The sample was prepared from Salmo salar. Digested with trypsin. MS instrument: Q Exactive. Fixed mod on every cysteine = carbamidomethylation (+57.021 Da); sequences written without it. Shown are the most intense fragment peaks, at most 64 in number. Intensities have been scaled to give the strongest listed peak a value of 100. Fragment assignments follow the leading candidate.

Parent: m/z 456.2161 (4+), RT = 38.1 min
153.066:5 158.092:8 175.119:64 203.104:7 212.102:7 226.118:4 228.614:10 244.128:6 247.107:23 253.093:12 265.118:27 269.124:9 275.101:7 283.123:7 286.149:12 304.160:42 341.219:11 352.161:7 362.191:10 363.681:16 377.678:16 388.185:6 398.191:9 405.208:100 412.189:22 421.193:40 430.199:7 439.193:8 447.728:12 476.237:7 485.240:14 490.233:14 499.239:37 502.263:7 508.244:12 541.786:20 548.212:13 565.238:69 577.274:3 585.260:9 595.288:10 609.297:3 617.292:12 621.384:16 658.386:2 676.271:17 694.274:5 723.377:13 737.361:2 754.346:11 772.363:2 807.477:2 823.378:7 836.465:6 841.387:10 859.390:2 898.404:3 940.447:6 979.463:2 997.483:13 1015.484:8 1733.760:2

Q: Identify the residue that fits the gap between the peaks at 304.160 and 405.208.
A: The peaks are 101.048 apart, matching threonine (T) with residue mass 101.048.

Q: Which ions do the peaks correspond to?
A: y1-NH3 = 158.092, y1 = 175.119, int(SVG-H2O) = 226.118, int(SVG) = 244.128, int(DH) = 253.093, a2 = 265.118, b2-H2O = 275.101, y4(2+) = 283.123, y2-H2O = 286.149, y2 = 304.160, int(VDH) = 352.161, b6-H2O(2+) = 377.678, y3-NH3 = 388.185, y3 = 405.208, b7-H2O(2+) = 421.193, b7(2+) = 430.199, int(VDHS) = 439.193, b9-H2O(2+) = 499.239, b4-H2O = 502.263, b9(2+) = 508.244, y4-NH3 = 548.212, y4 = 565.238, b5-H2O = 617.292, y5-H2O = 676.271, y5 = 694.274, b6-H2O = 754.346, b6 = 772.363, b7-H2O = 841.387, b7 = 859.390, b8-H2O = 940.447, b9 = 1015.484

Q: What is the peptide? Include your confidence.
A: EYKVDHSVGLECTER
Confidence in the match: very strong

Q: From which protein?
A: Complement component C6 (CO6, C0H9G0), residues 725 to 739.

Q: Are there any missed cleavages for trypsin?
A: 1: after K3.

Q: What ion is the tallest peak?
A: Ion: y3. m/z: 405.208. Corresponds to the last 3 residues (TER), charge 1+.